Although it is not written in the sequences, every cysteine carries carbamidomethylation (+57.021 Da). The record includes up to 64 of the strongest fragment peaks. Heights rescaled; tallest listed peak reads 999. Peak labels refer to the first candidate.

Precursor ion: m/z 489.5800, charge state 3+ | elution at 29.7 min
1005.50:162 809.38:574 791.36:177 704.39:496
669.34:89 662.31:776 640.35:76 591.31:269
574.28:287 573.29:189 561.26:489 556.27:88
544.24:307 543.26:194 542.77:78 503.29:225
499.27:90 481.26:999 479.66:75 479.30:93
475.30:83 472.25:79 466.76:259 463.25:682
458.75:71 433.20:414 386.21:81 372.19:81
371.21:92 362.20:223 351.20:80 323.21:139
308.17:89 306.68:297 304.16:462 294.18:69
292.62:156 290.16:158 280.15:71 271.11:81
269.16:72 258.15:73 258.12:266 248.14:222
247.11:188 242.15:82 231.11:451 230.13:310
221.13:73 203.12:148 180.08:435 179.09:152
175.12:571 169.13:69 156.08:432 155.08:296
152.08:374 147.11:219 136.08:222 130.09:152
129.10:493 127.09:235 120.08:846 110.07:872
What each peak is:
175.12,y1+ +R
304.16,y2+ +E
433.20,y3+ +E
561.26,y4+ +Q
662.31,y5+ +T
809.38,y6+ +F
1005.50,y8+ +PV
180.08,b1+ +[+42.0106]-H
308.17,b2+ +K
280.15,b5++ +GPP
544.24,y4-NH3+
791.36,y6-H2O+
542.77,y9-H2O++
290.16,b2-H2O+
640.35,b6-H2O+
152.08,a1+
127.09,internal-GP-CO
155.08,internal-GP
294.18,internal-PPV
351.20,internal-GPPV
110.07,immonium H
120.08,immonium F
Proposed peptide: [+42.0106]-HKGPPVFTQEER - near certain
Molecular formula: C65H99N19O20
Calculated mass: 1465.7314 Da
Precursor mass error: -9.0 ppm
Matched intensity: 46%
Bond coverage: 10 of 11
Protein match: Ethanolamine-phosphate cytidylyltransferase (PCYT2, Q99447)
Taxon: Homo sapiens

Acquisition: Biological source: Homo sapiens. The digestion used trypsin. Frag. method: HCD.